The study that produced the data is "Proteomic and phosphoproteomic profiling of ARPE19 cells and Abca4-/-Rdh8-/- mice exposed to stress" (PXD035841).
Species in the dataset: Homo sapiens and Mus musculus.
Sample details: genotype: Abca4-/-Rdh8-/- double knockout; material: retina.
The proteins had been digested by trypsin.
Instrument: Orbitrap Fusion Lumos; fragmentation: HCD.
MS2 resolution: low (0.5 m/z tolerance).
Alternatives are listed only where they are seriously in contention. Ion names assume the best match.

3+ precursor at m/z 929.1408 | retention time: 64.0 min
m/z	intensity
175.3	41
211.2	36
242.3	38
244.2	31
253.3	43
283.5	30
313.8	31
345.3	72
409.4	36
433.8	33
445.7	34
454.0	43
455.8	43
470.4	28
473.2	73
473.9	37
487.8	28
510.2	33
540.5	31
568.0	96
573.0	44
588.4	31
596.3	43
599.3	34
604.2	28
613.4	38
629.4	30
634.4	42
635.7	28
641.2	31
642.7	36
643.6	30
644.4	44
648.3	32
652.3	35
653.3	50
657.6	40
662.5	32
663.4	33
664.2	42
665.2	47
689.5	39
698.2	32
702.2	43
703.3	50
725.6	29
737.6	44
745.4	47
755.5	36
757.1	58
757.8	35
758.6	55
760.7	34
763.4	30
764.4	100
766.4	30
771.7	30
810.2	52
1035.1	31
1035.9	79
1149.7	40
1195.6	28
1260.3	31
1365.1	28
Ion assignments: 175.3 y1 | 345.3 y3 | 473.2 y4 | 764.4 b7 | 487.8 b9^2 | 568.0 b10^2
Ranking:
- VTGLHQQPLC(+57.02)TSVNTIYDNAVQGLR selected as M+1	45%
- VTGLHQQPLC(+57.02)TSVNTIYDNAVQ(+0.98)GLR	20%
- VTGLHQQPLC(+57.02)TSVN(+0.98)TIYDNAVQGLR	10%
- VTGLHQQPLC(+57.02)TSVNTIYDN(+0.98)AVQGLR	10%